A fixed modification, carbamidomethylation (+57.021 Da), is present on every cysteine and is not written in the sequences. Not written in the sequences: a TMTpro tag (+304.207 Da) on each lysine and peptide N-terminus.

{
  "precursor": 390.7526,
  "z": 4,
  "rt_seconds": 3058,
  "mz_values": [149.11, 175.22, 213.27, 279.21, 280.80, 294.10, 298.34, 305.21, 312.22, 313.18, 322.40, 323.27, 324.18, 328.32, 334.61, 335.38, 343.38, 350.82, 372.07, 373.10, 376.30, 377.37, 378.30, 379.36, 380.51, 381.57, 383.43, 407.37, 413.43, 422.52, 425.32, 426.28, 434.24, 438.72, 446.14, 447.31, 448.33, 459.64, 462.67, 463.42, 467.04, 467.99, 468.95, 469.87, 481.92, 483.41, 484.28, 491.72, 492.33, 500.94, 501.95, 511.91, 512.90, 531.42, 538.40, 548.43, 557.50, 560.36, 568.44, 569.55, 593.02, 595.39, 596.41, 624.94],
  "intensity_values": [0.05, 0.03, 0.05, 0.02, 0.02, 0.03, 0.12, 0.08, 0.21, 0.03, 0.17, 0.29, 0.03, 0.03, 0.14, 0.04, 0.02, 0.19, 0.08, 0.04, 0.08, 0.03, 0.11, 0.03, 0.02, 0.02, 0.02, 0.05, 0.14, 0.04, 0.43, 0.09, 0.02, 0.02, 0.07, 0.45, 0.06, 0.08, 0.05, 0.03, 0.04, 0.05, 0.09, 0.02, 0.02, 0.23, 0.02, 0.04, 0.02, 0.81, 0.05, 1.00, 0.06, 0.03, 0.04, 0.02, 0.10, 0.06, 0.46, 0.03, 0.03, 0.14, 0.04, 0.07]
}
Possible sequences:
#1 KLDGLIHR	70%
#2 GKEVIIHR	30%
The fragments do not clearly separate these candidates.
Neutral mass: 1558.981 Da
Peaks accounted for for the first candidate: y1 +R = 175.22 | y2 +H = 312.22 | y3 +I = 425.32 | y4 +L = 538.40 | y5 +G = 595.39 | y5(2+) = 298.34 | b3(2+) +KLD = 483.41 | b4(2+) +G = 511.91 | b5(2+) +L = 568.44 | y3 iso1 = 426.28 | y5 iso1 = 596.41

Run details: The biological source of the sample is Homo sapiens. Sample conditions: material: retina (macular punch inferior to fovea); mixed in multiplex: post-mortem interval 12 h and 18 h, 7 donors; fraction: high pH fraction 40% acetonitrile. The digestion used trypsin. Recorded with CID fragmentation (instrument: Orbitrap Eclipse). Fragment masses are of low resolution, good to about 0.5 m/z.